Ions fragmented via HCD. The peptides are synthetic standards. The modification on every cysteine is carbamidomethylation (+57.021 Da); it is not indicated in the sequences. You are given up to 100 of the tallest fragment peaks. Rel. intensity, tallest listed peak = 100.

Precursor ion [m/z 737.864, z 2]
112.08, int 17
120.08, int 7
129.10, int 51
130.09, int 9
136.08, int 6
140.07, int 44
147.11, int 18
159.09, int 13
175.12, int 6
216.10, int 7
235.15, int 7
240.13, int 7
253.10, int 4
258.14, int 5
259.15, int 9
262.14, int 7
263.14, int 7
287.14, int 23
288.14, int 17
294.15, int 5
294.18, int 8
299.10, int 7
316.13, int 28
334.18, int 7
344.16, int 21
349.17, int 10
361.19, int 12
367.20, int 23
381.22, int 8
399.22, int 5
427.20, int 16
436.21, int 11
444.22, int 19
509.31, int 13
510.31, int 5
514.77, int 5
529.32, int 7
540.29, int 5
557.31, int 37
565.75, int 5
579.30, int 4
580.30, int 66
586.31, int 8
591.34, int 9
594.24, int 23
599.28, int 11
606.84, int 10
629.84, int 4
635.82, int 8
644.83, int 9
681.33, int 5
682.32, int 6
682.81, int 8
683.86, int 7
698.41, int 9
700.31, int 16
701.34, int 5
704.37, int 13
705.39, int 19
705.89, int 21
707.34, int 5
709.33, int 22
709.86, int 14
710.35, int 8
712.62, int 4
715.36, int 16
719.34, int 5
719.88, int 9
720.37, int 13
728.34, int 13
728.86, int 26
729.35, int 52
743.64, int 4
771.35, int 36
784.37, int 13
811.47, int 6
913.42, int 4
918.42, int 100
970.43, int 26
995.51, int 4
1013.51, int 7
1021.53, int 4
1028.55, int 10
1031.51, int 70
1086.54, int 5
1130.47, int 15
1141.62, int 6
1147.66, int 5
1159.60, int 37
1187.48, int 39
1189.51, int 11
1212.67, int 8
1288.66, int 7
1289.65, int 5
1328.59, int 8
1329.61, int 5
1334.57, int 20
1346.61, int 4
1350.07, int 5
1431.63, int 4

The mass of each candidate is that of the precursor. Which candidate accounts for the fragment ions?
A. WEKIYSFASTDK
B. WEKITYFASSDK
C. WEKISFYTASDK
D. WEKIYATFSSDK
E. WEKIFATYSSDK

Answer: E, WEKIFATYSSDK. b and y ions matched to peaks: 12 for A, 13 for B, 12 for C, 14 for D and 16 for E.

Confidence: very strong, 99%
Annotation: 147.11 y1 +K, 262.14 y2 +D, 349.17 y3 +S, 436.21 y4 +S, 599.28 y5 +Y, 700.31 y6 +T, 771.35 y7 +A, 918.42 y8 +F, 1031.51 y9 +I, 1159.60 y10 +K, 580.30 y10++, 644.83 y11++ +E, 316.13 b2 +WE, 444.22 b3 +K, 557.31 b4 +I, 704.37 b5 +F, 129.10 y1-H2O, 130.09 y1-NH3, 635.82 y11-H2O++, 427.20 b3-NH3, 288.14 a2, 728.86 prec-H2O++, 729.35 prec-NH3++, 240.13 EK-H2O internal, 258.14 EK internal, 120.08 F immonium, 136.08 Y immonium, 159.09 W immonium